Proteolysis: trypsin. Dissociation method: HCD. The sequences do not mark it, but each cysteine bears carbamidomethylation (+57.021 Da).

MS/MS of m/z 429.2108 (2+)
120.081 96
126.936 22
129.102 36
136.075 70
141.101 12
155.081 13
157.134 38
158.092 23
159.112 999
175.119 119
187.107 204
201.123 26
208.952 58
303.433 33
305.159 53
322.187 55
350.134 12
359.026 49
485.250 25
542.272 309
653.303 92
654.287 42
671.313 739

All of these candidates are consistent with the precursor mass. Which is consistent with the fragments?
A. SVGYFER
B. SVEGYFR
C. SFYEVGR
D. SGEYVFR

B, i.e. SVEGYFR. The matched b and y ions number 3 for A, 6 for B, 1 for C and 2 for D.

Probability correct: 99%
Fragment annotation: 159.112 [a2], 671.313 [y5], 542.272 [y4], 187.107 [b2], 175.119 [y1], 120.081 [immonium F], 653.303 [y5-H2O], 136.075 [immonium Y], 322.187 [y2], 305.159 [y2-NH3], 654.287 [y5-NH3], 485.250 [y3], 158.092 [y1-NH3], 350.134 [internal-EGY]